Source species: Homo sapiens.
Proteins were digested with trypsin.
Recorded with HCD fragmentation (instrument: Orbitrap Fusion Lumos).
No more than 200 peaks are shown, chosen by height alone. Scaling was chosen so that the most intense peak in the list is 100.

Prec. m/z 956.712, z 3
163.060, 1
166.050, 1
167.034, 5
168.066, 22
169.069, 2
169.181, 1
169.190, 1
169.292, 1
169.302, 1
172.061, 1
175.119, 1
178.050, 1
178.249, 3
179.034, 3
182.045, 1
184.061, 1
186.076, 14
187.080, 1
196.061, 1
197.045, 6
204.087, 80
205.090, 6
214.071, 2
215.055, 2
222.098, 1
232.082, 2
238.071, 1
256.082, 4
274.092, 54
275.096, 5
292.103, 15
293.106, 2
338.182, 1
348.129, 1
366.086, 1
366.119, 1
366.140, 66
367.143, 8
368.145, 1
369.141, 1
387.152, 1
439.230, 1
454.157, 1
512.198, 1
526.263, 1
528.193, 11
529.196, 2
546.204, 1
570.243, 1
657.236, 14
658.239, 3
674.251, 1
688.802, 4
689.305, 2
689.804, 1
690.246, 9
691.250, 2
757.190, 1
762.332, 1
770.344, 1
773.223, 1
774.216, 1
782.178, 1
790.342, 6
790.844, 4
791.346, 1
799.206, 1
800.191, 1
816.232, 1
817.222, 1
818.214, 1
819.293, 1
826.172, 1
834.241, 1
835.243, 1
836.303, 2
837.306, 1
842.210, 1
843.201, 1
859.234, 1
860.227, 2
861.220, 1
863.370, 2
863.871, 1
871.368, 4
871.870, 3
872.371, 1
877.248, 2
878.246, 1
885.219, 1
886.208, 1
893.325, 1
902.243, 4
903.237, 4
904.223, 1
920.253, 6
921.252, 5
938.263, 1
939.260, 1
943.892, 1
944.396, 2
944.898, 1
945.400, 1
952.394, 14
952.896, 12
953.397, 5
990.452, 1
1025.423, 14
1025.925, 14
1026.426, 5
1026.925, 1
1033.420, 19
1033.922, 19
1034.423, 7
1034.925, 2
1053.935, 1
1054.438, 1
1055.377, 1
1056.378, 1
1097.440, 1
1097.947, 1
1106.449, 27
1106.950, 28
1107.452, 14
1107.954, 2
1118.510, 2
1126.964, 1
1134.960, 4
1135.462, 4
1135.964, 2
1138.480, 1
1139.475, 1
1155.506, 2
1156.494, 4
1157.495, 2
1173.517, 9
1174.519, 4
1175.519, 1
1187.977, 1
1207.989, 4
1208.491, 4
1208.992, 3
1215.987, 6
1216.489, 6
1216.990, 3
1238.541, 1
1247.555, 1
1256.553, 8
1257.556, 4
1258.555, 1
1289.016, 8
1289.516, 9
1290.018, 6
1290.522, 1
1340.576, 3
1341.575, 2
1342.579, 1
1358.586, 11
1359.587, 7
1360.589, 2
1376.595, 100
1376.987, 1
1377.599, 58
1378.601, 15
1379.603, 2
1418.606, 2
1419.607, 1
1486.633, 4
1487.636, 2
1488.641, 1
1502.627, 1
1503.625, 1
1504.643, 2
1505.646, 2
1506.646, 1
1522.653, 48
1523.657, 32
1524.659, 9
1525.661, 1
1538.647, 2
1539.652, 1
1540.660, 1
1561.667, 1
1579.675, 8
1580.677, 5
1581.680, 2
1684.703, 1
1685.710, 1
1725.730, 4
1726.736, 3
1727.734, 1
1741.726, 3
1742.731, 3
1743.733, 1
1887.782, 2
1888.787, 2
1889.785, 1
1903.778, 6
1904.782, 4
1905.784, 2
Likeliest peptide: EEQFN(HexNAc3Hex4Fuc1NeuAc1)STYR [highly likely]
Modified residues: an N-glycan of composition HexNAc3Hex4Fuc1NeuAc1 on N5
Chemical formula: C115H178N18O66
Explained intensity: 68%
From protein: Immunoglobulin heavy constant gamma 4 (IGHG4, P01861)
Protein positions: 173-181
Protein's organism: Homo sapiens
Measured neutral mass: 2867.114 Da
Residues the ladder does not order: E1-N5, S6-Y8
Annotation: ox HexNAc-2H2O at 168.066 | ox HexNAc-2H2O 13C at 169.069 | y1 at 175.119 | ox HexNAc-H2O at 186.076 | ox HexNAc-H2O 13C at 187.080 | ox HexNAc at 204.087 | ox HexNAc 13C at 205.090 | ox NeuAc-H2O at 274.092 | ox NeuAc-H2O 13C at 275.096 | ox NeuAc at 292.103 | ox NeuAc 13C at 293.106 | ox HexHexNAc at 366.140 | ox HexHexNAc 13C at 367.143 | ox HexHexNAc 13C2 at 368.145 | b3-H2O at 369.141 | ox HexHexNAcFuc at 512.198 | y4 at 526.263 | ox Hex2HexNAc at 528.193 | ox Hex2HexNAc 13C at 529.196 | ox HexHexNAcNeuAc at 657.236 | ox HexHexNAcNeuAc 13C at 658.239 | Y1 2+ at 688.802 | Y1 2+ 13C at 689.305 | Y1 2+ 13C2 at 689.804 | Y2 2+ at 790.342 | Y2 2+ 13C at 790.844 | Y2 2+ 13C2 at 791.346 | Y2+Fuc 2+ at 863.370 | Y2+Fuc 2+ 13C at 863.871 | Y3 2+ at 871.368 | Y3 2+ 13C at 871.870 | Y3 2+ 13C2 at 872.371 | Y4 2+ at 952.394 | Y4 2+ 13C at 952.896 | Y4 2+ 13C2 at 953.397 | Y5 2+ at 1033.420 | Y5 2+ 13C at 1033.922 | Y5 2+ 13C2 at 1034.423 | Y5 2+ 13C3 at 1034.925 | Y0 at 1173.517 | Y0 13C at 1174.519 | Y0 13C2 at 1175.519 | Y1 at 1376.595 | Y1 13C at 1377.599 | Y1 13C2 at 1378.601 | Y1 13C3 at 1379.603 | Y1+Fuc at 1522.653 | Y1+Fuc 13C at 1523.657 | Y1+Fuc 13C2 at 1524.659 | Y1+Fuc 13C3 at 1525.661 | Y2 at 1579.675 | Y2 13C at 1580.677 | Y2 13C2 at 1581.680 | Y2+Fuc at 1725.730 | Y2+Fuc 13C at 1726.736 | Y2+Fuc 13C2 at 1727.734 | Y3 at 1741.726 | Y3 13C at 1742.731 | Y3 13C2 at 1743.733 | Y4 at 1903.778 | Y4 13C at 1904.782 | Y4 13C2 at 1905.784